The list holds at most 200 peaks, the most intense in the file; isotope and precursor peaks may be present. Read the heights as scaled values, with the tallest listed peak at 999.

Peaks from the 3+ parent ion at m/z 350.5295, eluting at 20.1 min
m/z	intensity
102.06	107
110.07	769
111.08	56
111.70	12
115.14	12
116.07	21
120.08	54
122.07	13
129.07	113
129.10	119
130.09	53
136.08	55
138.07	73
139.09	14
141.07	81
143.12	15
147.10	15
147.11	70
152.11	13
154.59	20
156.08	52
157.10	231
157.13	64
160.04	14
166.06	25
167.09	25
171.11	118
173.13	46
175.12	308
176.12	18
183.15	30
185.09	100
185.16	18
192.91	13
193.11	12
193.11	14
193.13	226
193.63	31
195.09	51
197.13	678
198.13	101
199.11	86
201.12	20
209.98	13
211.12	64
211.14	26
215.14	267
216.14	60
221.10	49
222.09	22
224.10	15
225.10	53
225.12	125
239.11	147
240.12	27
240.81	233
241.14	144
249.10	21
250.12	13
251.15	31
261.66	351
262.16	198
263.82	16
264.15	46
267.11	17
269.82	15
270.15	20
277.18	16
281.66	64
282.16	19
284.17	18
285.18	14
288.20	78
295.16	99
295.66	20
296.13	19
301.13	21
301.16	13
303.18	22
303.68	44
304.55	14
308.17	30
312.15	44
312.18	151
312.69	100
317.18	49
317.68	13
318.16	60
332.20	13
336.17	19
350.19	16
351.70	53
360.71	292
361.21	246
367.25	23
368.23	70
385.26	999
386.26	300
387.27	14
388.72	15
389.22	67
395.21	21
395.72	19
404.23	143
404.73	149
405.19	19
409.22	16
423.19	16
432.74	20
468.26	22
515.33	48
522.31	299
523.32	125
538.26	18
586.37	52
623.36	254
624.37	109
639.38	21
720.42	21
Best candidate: ELSPTHPIR
Match probability: 99%
Mods: none; Formula: C46H76N14O14; Calculated monoisotopic mass: 1048.5665 Da; Explained intensity: 71%; Bonds covered: 7 of 8; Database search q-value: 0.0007; Measured neutral mass: 1048.567 Da; Residues whose order the peaks leave open: E1-L2
What each peak is:
102.06  a1
110.07  imm H
111.08  imm H iso1
157.10  int. SP-CO
171.11  int. PT-CO
173.13  int. LS-CO
175.12  y1
176.12  y1 iso1
183.15  int. PI-CO
185.09  int. SP
193.13  y3²⁺
193.63  y3²⁺ iso1
199.11  int. PT
201.12  int. LS
211.12  int. TH-CO
211.14  int. PI
215.14  a2
221.10  int. TH-H2O
225.12  b2-H2O
239.11  int. TH
240.12  int. TH iso1
240.81  y6³⁺
241.14  y6³⁺ iso1
261.66  y4²⁺
262.16  y4²⁺ iso1
269.82  y7³⁺
288.20  y2
303.18  y5-H2O²⁺
312.15  b3-H2O
312.18  y5²⁺
312.69  y5²⁺ iso1
318.16  int. PTH-H2O
336.17  int. PTH
360.71  y6²⁺
361.21  y6²⁺ iso1
367.25  y3-H2O
368.23  y3-NH3
385.26  y3
386.26  y3 iso1
404.23  y7²⁺
404.73  y7²⁺ iso1
522.31  y4
523.32  y4 iso1
623.36  y5
624.37  y5 iso1
720.42  y6

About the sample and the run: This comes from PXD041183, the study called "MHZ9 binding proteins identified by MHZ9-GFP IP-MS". The sample was prepared from Oryza sativa. Seedlings treated with ethylene, proteins extracted in NP-40 IP buffer, GFP-Trap bead immunoprecipitation, elution in SDS loading buffer; LC-MS/MS on a Q Exactive. Sample conditions: material: etiolated seedlings; treatment: ethylene; dose: 10 μL/L; time: 8 h ethylene, 2-day-old seedlings; extract: GFP-Trap immunoprecipitation. Digest: trypsin. The experiment used Q Exactive as its mass spectrometer.